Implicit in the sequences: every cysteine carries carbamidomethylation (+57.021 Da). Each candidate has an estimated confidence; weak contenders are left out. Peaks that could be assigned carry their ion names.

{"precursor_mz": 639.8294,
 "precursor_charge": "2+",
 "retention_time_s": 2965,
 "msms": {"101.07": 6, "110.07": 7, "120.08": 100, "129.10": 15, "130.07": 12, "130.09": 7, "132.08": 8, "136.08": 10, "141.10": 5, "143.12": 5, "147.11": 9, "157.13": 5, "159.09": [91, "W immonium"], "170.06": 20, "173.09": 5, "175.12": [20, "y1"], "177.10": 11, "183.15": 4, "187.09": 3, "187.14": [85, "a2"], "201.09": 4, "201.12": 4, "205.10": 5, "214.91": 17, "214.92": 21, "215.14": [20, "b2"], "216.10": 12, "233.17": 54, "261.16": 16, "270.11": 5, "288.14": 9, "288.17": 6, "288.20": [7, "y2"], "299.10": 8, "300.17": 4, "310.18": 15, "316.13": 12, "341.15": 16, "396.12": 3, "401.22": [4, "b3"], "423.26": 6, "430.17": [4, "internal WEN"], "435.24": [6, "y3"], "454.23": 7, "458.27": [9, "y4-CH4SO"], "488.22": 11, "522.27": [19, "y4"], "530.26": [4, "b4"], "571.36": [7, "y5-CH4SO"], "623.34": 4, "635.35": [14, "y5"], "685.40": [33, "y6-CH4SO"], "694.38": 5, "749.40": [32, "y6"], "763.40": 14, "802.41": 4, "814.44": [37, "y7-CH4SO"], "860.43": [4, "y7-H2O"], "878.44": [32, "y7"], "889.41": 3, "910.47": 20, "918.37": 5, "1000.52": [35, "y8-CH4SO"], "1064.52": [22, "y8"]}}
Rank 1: TLWENLSM[Oxidation]IR
How sure: 99%
Modified residues: oxidation on M8
Theoretical neutral mass: 1277.6438 Da
Matched intensity: 48%
Bond coverage: 8 of 9
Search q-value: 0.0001
Stretches of unproven order: T1-L2

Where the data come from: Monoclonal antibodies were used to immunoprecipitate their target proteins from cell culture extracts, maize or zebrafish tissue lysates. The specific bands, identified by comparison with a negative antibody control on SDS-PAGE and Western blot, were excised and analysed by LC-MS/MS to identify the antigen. The sample: material: SDS-PAGE gel band of immunoprecipitate; treatment: immunoprecipitation with monoclonal antibody; extract: antibody pull-down, in-gel digest. Protease for the digest: trypsin. Fragmentation was done with HCD.